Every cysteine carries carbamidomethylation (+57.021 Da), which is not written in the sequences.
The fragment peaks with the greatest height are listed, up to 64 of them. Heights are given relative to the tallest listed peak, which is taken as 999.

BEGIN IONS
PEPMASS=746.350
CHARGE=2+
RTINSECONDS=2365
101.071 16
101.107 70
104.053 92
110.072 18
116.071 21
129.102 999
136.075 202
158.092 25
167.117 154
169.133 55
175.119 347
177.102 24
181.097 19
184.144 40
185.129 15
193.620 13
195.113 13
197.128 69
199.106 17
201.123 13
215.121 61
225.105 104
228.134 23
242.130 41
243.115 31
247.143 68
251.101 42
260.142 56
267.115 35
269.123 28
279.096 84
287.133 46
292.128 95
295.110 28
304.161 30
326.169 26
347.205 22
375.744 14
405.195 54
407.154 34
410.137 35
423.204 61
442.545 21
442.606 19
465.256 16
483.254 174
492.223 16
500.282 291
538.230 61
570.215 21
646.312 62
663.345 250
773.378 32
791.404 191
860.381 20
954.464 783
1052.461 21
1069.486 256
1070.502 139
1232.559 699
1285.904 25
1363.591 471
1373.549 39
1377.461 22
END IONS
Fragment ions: 175.119 y1 +R, 304.161 y2 +E, 500.282 y4 +PV, 663.345 y5 +Y, 791.404 y6 +Q, 954.464 y7 +Y, 1069.486 y8 +D, 1232.559 y9 +Y, 1363.591 y10 +M, 260.142 b2 +KM, 423.204 b3 +Y, 538.230 b4 +D, 158.092 y1-NH3, 287.133 y2-NH3, 483.254 y4-NH3, 646.312 y5-NH3, 1052.461 y8-NH3, 242.130 b2-H2O, 243.115 b2-NH3, 405.195 b3-H2O, 101.107 a1, 169.133 int. PV-CO, 197.128 int. PV, 251.101 int. YD-CO, 267.115 int. MY-CO, 279.096 int. YD, 292.128 int. YQ, 295.110 int. MY, 326.169 int. PVE, 407.154 int. DYQ, 410.137 int. MYD, 570.215 int. YDYQ, 101.071 imm(Q), 104.053 imm(M), 136.075 imm(Y)
Assignment: KMYDYQYPVER (99%)
Modifications: none; Elemental formula: C68H98N16O20S; Monoisotopic mass: 1490.6864 Da; Backbone bonds with an ion: 9 of 10; Order taken from the database: P8-V9

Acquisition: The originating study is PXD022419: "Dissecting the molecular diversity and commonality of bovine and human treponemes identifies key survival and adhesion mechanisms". The sample: material: cell pellet. Cleaved with trypsin. MS/MS acquired on Q Exactive.